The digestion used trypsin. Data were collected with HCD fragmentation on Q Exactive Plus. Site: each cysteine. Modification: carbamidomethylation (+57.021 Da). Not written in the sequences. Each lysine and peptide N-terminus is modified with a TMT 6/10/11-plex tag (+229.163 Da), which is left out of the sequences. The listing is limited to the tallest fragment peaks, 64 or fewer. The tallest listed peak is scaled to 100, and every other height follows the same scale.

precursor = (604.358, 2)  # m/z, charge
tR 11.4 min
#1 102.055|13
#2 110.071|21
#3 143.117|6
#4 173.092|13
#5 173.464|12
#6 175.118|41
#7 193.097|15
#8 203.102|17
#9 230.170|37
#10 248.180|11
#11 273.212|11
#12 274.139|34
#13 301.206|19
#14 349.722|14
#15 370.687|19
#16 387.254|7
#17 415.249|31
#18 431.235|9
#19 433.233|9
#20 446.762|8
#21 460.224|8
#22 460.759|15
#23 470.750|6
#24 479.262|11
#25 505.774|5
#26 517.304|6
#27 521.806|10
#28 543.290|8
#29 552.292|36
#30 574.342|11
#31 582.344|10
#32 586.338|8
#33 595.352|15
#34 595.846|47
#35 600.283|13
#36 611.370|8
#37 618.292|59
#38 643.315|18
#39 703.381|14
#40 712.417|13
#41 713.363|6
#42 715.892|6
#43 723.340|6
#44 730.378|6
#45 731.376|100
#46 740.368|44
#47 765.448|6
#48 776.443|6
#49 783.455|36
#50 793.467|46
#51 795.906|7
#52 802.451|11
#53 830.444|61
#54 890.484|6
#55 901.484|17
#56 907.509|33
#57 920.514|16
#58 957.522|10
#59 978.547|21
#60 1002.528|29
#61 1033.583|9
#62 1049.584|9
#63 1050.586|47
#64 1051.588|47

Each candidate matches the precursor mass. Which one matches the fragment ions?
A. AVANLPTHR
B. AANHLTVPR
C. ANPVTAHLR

Selected: C, ANPVTAHLR.

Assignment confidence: almost certain
Peak identities:
175.118,y1 +R
793.467,y7
907.509,y8 +N
301.206,b1 +A
415.249,b2 +N
611.370,b4 +PV
712.417,b5 +T
783.455,b6 +A
920.514,b7 +H
460.759,b7²⁺
517.304,b8²⁺ +L
776.443,y7-NH3
890.484,y8-NH3
765.448,b6-H2O
273.212,a1
387.254,a2
595.352,prec-H2O²⁺
595.846,prec-NH3²⁺
110.071,imm. H
230.170,cleaved tag